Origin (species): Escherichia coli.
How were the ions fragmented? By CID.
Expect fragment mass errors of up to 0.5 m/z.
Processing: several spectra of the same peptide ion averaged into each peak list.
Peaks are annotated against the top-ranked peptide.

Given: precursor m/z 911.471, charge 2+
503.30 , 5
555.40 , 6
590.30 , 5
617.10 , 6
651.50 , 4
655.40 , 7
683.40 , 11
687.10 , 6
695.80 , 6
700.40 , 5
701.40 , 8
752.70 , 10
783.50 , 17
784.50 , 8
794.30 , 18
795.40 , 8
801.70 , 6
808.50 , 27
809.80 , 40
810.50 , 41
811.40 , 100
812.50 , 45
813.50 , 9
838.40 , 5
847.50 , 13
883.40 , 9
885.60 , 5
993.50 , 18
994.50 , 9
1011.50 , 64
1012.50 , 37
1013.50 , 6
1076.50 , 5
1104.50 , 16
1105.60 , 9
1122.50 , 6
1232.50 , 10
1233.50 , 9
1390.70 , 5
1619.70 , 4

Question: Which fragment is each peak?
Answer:
mz,ion
503.30,y5+
590.30,y6+
1011.50,y10+
555.40,b4+
683.40,b6+
811.40,b7+
1104.50,b10+
1232.50,b11+
1390.70,b13+
695.80,b13++
752.70,b14++
809.80,b15++
838.40,b16++
700.40,y7-H2O+
701.40,y7-NH3+
993.50,y10-H2O+
1122.50,y11-NH3+
794.30,b7-NH3+
655.40,a6+
783.50,a7+
1076.50,a10+
795.40,b7-NH3+ iso1
812.50,b7+ iso1
1012.50,y10+ iso1
1105.60,b10+ iso1
1233.50,b11+ iso1

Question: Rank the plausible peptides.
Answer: RFNHGAQPPVQSALDGK
Est. probability: 99%

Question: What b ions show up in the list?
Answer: b4, b6, b7, b10, b11, b13, b14, b15 and b16.

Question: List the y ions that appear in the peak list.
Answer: y5, y6 and y10.